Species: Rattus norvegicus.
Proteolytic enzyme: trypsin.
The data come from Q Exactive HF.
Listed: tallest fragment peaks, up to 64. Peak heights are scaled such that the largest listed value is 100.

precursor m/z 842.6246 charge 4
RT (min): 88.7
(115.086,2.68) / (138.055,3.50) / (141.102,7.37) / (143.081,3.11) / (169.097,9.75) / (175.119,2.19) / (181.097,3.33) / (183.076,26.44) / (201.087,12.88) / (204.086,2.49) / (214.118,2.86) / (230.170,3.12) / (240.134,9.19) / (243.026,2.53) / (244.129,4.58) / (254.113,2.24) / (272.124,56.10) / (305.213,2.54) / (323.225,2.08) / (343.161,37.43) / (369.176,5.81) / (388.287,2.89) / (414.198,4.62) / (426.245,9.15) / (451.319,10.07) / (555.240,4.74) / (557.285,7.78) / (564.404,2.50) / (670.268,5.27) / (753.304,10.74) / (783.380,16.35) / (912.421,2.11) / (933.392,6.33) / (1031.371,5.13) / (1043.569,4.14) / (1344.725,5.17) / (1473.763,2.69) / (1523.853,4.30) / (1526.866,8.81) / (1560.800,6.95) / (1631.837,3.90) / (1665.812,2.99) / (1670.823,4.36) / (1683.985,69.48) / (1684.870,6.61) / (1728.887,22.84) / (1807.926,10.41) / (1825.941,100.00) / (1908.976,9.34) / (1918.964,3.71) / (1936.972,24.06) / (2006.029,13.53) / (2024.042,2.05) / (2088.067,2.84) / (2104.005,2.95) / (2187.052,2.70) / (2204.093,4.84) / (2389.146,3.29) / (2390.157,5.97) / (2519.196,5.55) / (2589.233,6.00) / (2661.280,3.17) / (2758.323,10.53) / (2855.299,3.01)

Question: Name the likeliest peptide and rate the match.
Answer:
- [Acetyl]-SAAAAPAAEGEDT[Phospho]PT[Phospho]PPASEK[TMTpro]EPEMPGPR | 0.99

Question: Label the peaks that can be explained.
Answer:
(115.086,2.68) internal-AA-CO / (138.055,3.50) unassigned / (141.102,7.37) internal-AP-CO / (143.081,3.11) internal-AA / (169.097,9.75) internal-AP / (175.119,2.19) y1 / (181.097,3.33) unassigned / (183.076,26.44) b2-H2O / (201.087,12.88) b2 / (204.086,2.49) unassigned / (214.118,2.86) internal-AAA / (230.170,3.12) unassigned / (240.134,9.19) internal-AAP / (243.026,2.53) unassigned / (244.129,4.58) a3 / (254.113,2.24) b3-H2O / (272.124,56.10) b3 / (305.213,2.54) whole tag / (323.225,2.08) unassigned / (343.161,37.43) b4 / (369.176,5.81) internal-PAAE / (388.287,2.89) unassigned / (414.198,4.62) b5 / (426.245,9.15) y4 / (451.319,10.07) unassigned / (555.240,4.74) internal-PAAEGE / (557.285,7.78) y5 / (564.404,2.50) unassigned / (670.268,5.27) unassigned / (753.304,10.74) unassigned / (783.380,16.35) y7 / (912.421,2.11) y8 / (933.392,6.33) unassigned / (1031.371,5.13) unassigned / (1043.569,4.14) unassigned / (1344.725,5.17) y9 / (1473.763,2.69) y10 / (1523.853,4.30) unassigned / (1526.866,8.81) unassigned / (1560.800,6.95) y11 / (1631.837,3.90) y12 / (1665.812,2.99) unassigned / (1670.823,4.36) unassigned / (1683.985,69.48) unassigned / (1684.870,6.61) unassigned / (1728.887,22.84) y13 / (1807.926,10.41) y14-H2O / (1825.941,100.00) y14 / (1908.976,9.34) y15-H3PO4 / (1918.964,3.71) unassigned / (1936.972,24.06) unassigned / (2006.029,13.53) y16-H3PO4 / (2024.042,2.05) unassigned / (2088.067,2.84) unassigned / (2104.005,2.95) y16 / (2187.052,2.70) y17-H3PO4 / (2204.093,4.84) unassigned / (2389.146,3.29) unassigned / (2390.157,5.97) unassigned / (2519.196,5.55) unassigned / (2589.233,6.00) unassigned / (2661.280,3.17) unassigned / (2758.323,10.53) unassigned / (2855.299,3.01) unassigned

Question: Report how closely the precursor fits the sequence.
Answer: Theory gives m/z 842.6245; the error is then +0.1 ppm.